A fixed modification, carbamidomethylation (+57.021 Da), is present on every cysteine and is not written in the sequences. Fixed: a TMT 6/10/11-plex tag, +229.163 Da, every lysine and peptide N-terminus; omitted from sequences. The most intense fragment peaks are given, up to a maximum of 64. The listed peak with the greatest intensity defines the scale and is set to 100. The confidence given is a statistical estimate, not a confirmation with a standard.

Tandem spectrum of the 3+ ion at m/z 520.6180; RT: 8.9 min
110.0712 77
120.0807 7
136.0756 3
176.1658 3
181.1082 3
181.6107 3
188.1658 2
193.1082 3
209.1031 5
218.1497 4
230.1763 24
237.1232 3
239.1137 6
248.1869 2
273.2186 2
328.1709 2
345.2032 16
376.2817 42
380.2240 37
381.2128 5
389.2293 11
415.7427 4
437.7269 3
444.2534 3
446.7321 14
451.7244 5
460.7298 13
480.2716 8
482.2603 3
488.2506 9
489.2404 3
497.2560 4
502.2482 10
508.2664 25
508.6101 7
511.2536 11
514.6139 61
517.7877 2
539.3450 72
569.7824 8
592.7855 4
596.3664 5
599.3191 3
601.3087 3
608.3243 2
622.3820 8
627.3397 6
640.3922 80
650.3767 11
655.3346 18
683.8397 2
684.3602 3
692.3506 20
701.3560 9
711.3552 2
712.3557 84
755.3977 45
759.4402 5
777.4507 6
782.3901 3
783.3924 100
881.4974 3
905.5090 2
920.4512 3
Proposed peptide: DYFGAHTYK (0.99)
Elemental formula: C68[13C]8H108N14[15N]2O19
Theoretical neutral mass: 1558.8186 Da
Precursor mass error: +8.7 ppm
Share of listed intensity explained: 83%
Backbone bonds with an ion: 8 of 8
Source protein: 6-phosphogluconate dehydrogenase, decarboxylating (gnd, P00350)
Residues: 446-454
Species: Escherichia coli
Observed mass: 1558.832 Da
Order not shown by the fragments: none
Assignments: 110.07 = imm. H, 120.08 = imm. F, 136.08 = imm. Y, 181.11 = internal AH-CO, 209.10 = internal AH, 239.11 = internal HT, 345.20 = b1, 376.28 = y1, 380.22 = y4-H2O++, 389.23 = y4++, 415.74 = y5-H2O++, 444.25 = y6-H2O++, 451.72 = b6-H2O++, 460.73 = b6++, 480.27 = a2, 502.25 = b7-H2O++, 508.27 = b2, 511.25 = b7++, 514.61 = p-H2O+++, 517.79 = y7-H2O++, 539.35 = y2, 592.79 = b8++, 599.32 = y8-H2O++, 608.32 = y8++, 622.38 = y3-H2O, 627.34 = a3, 640.39 = y3, 655.33 = b3, 684.36 = a4, 712.36 = b4, 755.40 = a5, 759.44 = y4-H2O, 777.45 = y4, 783.39 = b5, 905.51 = y6, 920.45 = b6

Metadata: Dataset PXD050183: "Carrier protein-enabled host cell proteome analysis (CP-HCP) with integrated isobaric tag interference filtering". organism=Escherichia coli. Recorded for this sample: strain: DH5-alpha; material: cell lysate digest; medium: LB broth. Peptides were generated by digestion with trypsin. Note that the data were acquired on Orbitrap Fusion with HCD fragmentation.